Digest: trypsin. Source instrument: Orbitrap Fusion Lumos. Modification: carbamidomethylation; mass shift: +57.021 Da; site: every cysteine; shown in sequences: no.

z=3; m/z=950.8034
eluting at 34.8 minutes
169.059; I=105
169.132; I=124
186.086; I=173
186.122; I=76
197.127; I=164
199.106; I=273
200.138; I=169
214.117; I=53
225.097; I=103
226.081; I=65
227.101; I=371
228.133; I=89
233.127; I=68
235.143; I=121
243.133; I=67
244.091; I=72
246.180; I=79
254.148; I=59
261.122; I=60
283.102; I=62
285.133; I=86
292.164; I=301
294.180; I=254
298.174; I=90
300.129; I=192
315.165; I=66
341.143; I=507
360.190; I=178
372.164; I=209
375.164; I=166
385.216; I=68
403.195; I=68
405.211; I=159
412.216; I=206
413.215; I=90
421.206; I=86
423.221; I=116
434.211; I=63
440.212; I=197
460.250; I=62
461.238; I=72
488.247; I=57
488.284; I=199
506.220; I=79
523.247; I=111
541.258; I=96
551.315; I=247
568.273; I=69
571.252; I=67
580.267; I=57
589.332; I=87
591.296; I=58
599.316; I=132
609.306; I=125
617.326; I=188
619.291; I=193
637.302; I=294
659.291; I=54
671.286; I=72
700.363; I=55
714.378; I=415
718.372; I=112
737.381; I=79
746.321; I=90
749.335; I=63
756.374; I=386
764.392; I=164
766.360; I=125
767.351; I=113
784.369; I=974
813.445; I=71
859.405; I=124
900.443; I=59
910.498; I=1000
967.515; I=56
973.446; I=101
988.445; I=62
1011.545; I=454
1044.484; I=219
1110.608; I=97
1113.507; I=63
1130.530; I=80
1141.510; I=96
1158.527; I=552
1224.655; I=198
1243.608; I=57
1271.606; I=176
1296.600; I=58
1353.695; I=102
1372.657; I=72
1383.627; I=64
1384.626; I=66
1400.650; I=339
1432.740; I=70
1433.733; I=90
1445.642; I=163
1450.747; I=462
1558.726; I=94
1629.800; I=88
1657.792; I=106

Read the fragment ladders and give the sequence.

The neutral mass is 2849.388 Da for the 3+ precursor at m/z 950.8034.

Here is the y series, read from the C-terminus and starting from water plus a proton (19.018):
y2 294.180: +275.162 = perhaps F + K (order unknown)
y3 423.221: +129.041 = E
y4 551.315: +128.094 = K
y5 714.378: +163.063 = Y
y6 813.445: +99.067 = V
y7 910.498: +97.053 = P
y8 1011.545: +101.047 = T
y9 1110.608: +99.063 = V
y10 1224.655: +114.047 = N
y11 1353.695: +129.040 = E
y12 1450.747: +97.052 = P
Step from the last y ion to MH+: 1399.65 = an unassigned stretch

The b ladder begins at 1.007 (a proton) and is read from the N-terminus:
b2 186.086: +185.079 = perhaps A + N, or G + Q (order unknown)
b3 300.129: +114.043 = N
b4 413.215: +113.086 = L/I
b6 637.302: +224.087 = perhaps H + S (order unknown)
b7 784.369: +147.067 = F
b9 1044.484: +260.115 = perhaps L/I + M(+15.99), or P + Y (order unknown)
b10 1158.527: +114.043 = N
b11 1271.606: +113.079 = L/I
b12 1400.650: +129.044 = E

So far the sequence reads [185.079 Da]NL[224.087 Da]F[260.115 Da]NLEPENVTPVYKE[275.162 Da], with masses in place of the unread parts. Mass does not tell L from I, so L stands for either.

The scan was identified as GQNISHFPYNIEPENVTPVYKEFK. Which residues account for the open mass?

The gap of 185.079 is GQ, calculated 185.080.
The gap of 224.087 is SH, calculated 224.091.
The gap of 260.115 is PY, calculated 260.116.
The gap of 275.162 is FK, calculated 275.163.
The peptide's calculated mass is 2849.402 Da.

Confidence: 0.99
Peak assignments:
- y2, 294.180
- y3, 423.221
- y4, 551.315
- y5, 714.378
- y6, 813.445
- y7, 910.498
- y8, 1011.545
- y9, 1110.608
- y10, 1224.655
- y11, 1353.695
- y12, 1450.747
- b2, 186.086
- b3, 300.129
- b4, 413.215
- b6, 637.302
- b7, 784.369
- b9, 1044.484
- b10, 1158.527
- b11, 1271.606
- b12, 1400.650
- y3-18, 405.211
- y12-18, 1432.740
- y12-17, 1433.733
- b2-17, 169.059
- b3-17, 283.102
- b6-18, 619.291
- b7-18, 766.360
- b10-17^2, 571.252
- b12-17, 1383.627
- a4, 385.216
- a6, 609.306
- a7, 756.374
- a10, 1130.530
- a11, 1243.608
- a12, 1372.657
- int PV-28, 169.132
- int NV-28, 186.122
- int PV, 197.127
- int TP, 199.106
- int NI-28, 200.138
- int NV, 214.117
- int SH, 225.097
- int EN-18, 226.081
- int EP, 227.101
- int NI, 228.133
- int PY-28, 233.127
- int IE, 243.133
- int EN, 244.091
- int PY, 261.122
- int HF, 285.133
- int YK, 292.164
- int VTP, 298.174
- int NIS, 315.165
- int PEN, 341.143
- int PVY, 360.190
- int SHF, 372.164
- int PYN, 375.164
- int YKE-18, 403.195
- int NVTP, 412.216
- int YKE, 421.206
- int PENV, 440.212
- int TPVY, 461.238
- int PYNI, 488.247
- int PVYK, 488.284
- int PENVT, 541.258
- int YKEF, 568.273
- int PVYKE, 617.326
- int PVYKEF, 764.392
- b12-17 M+1, 1384.626